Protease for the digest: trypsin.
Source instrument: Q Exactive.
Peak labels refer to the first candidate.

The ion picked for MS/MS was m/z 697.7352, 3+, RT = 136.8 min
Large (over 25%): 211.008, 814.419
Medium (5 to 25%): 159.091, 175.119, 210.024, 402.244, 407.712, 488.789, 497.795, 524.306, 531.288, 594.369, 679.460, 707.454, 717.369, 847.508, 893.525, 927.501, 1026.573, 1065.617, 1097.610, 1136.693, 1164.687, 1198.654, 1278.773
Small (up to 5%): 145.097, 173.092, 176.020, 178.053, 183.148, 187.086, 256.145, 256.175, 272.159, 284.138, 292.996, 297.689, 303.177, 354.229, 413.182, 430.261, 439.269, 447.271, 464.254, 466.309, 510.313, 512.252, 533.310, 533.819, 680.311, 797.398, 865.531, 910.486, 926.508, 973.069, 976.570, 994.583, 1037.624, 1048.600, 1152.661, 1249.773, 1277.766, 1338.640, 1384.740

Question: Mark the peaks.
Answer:
mz,ion
175.119,y1 +R
303.177,y2 +Q
402.244,y3 +V
531.288,y4 +E
717.369,y5 +W
814.419,y6 +P
407.712,y6²⁺
927.501,y7 +L
464.254,y7²⁺
1026.573,y8 +V
1097.610,y9 +A
1198.654,y10 +T
1384.740,y11 +W
256.175,b2 +RV
466.309,b4 +PL
594.369,b5 +Q
297.689,b5²⁺
707.454,b6 +L
354.229,b6²⁺
893.525,b7 +W
447.271,b7²⁺
994.583,b8 +T
497.795,b8²⁺
1065.617,b9 +A
533.310,b9²⁺
1164.687,b10 +V
1277.766,b11 +L
797.398,y6-NH3
910.486,y7-NH3
976.570,b8-H2O
488.789,b8-H2O²⁺
1048.600,b9-NH3
524.306,b9-H2O²⁺
679.460,a6
1037.624,a9
1136.693,a10
1249.773,a11
145.097,int(TA-CO)
173.092,int(TA)
256.145,int(PW-CO)
272.159,int(TAV)
284.138,int(PW)
413.182,int(PWE)
512.252,int(PWEV)
159.091,W immonium
1278.773,b11 isotope

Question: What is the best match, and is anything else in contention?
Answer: RVPLQLWTAVLPWEVQR - almost certain